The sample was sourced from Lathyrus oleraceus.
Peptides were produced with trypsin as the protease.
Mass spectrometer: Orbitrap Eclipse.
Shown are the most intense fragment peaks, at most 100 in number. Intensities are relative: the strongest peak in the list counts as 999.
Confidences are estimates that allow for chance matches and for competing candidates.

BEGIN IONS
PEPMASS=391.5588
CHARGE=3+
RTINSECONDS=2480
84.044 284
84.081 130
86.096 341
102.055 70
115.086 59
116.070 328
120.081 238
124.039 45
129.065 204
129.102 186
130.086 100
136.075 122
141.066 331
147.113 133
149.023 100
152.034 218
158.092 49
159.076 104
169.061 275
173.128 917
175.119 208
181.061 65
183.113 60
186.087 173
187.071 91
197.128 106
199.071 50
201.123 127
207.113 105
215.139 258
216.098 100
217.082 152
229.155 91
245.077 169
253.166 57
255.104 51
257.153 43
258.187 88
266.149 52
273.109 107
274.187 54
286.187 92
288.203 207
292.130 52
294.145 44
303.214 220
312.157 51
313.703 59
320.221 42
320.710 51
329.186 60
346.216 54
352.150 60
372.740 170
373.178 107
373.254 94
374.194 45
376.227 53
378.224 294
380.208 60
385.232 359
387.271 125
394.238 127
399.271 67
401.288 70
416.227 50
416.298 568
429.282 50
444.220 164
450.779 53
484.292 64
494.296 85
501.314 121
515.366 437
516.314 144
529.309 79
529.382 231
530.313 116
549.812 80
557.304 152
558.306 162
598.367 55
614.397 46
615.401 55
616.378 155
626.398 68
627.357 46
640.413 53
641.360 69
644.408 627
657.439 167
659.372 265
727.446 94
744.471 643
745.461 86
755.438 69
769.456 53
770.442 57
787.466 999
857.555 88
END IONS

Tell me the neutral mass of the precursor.
That works out to 1171.655 Da: (m/z − 1.00728) × 3.

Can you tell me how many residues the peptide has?
Residue count: 10.

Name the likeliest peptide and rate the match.
ADEISQIIRK, 99%

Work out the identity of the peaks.
147.113 is y1, 303.214 is y2, 416.298 is y3, 529.382 is y4, 657.439 is y5, 744.471 is y6, 372.740 is y6²⁺, 857.555 is y7, 429.282 is y7²⁺, 187.071 is b2, 129.102 is y1-H2O, 130.086 is y1-NH3, 286.187 is y2-NH3, 399.271 is y3-NH3, 640.413 is y5-NH3, 320.710 is y5-NH3²⁺, 727.446 is y6-NH3, 169.061 is b2-H2O, 159.076 is a2, 84.044 is imm E-H2O, 84.081 is imm K-NH3, 86.096 is imm L/I, 102.055 is imm E

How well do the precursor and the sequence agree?
Theoretical m/z = 391.5593, thus error = -1.3 ppm.

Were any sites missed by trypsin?
Number missed: 1, directly after R9.